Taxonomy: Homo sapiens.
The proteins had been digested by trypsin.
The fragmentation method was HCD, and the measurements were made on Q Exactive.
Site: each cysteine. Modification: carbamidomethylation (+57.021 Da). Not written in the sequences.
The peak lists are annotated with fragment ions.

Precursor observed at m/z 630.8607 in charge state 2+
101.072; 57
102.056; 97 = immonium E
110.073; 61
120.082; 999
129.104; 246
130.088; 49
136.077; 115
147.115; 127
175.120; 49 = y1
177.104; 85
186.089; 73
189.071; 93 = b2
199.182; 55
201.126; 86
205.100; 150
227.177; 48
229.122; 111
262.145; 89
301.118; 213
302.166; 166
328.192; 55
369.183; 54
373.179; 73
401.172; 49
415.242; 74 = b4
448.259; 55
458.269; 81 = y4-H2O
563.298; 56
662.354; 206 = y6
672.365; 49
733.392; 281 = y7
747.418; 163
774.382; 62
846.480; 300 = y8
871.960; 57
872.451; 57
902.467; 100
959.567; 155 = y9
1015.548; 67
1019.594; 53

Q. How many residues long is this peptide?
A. 12 amino acid residues.

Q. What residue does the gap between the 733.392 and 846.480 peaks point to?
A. That is a gap of 113.088, so it matches leucine or isoleucine (L/I) (residue mass 113.084).

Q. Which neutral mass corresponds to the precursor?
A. It is 1259.707 Da, since (m/z − 1.00728) × 2 gives that value.

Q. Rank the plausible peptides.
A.
  GMILLAGEITSR (confidence 99%)

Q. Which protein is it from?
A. S-adenosylmethionine synthase isoform type-2 (MAT2A, P31153), residues 63 to 74.

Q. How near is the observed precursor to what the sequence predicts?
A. The calculated m/z equals 630.8527; accordingly, the error equals +12.8 ppm.